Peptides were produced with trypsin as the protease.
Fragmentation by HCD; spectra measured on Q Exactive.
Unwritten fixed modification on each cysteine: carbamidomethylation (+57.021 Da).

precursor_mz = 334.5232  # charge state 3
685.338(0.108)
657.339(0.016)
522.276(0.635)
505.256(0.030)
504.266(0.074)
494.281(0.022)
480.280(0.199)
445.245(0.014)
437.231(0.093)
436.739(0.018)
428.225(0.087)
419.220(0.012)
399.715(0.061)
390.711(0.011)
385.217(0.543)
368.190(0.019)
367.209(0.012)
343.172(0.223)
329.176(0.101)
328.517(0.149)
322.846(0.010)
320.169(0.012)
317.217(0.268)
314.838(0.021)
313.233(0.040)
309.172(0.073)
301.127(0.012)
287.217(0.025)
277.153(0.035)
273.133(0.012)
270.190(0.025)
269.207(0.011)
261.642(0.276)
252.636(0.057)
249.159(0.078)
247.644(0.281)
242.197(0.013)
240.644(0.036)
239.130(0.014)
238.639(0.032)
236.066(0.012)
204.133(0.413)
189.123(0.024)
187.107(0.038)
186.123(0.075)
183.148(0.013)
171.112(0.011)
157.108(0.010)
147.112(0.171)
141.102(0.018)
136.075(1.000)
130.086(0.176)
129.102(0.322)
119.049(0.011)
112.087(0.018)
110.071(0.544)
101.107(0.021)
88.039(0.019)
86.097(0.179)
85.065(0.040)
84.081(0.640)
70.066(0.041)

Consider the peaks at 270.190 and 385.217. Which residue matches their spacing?
Delta = 115.027; match: aspartate (D) (residue mass 115.027).

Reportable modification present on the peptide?
No modification to report.

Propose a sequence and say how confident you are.
RIDHYLGK
Estimated probability: 99%

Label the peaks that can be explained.
| m/z | ion |
|---|---|
| 84.08 | immonium K-NH3 |
| 86.10 | immonium L/I |
| 88.04 | immonium D |
| 101.11 | immonium K |
| 110.07 | immonium H |
| 112.09 | immonium R-NH3 |
| 129.10 | y1-H2O |
| 130.09 | y1-NH3 |
| 136.08 | immonium Y |
| 147.11 | y1 |
| 171.11 | internal-LG |
| 186.12 | y2-H2O |
| 187.11 | y2-NH3 |
| 204.13 | y2 |
| 240.64 | y4 2+ |
| 242.20 | a2 |
| 249.16 | internal-YL-CO |
| 252.64 | b4-H2O 2+ |
| 261.64 | b4 2+ |
| 270.19 | b2 |
| 273.13 | internal-HY-CO |
| 277.15 | internal-YL |
| 301.13 | internal-HY |
| 309.17 | y5 2+ |
| 317.22 | y3 |
| 328.52 | precursor-H2O 3+ |
| 343.17 | b5 2+ |
| 367.21 | b3-H2O |
| 368.19 | b3-NH3 |
| 385.22 | b3 |
| 390.71 | b6-H2O 2+ |
| 399.72 | b6 2+ |
| 419.22 | b7-H2O 2+ |
| 428.23 | b7 2+ |
| 480.28 | y4 |
| 494.28 | a4 |
| 504.27 | b4-H2O |
| 522.28 | b4 |
| 657.34 | a5 |
| 685.34 | b5 |

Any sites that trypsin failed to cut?
Count: 1. Location: after R1.

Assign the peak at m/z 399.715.
m/z 399.715: b6 2+, the first 6 residues (RIDHYL), charge 2+.

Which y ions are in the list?
y1, y2, y3, y4 and y5.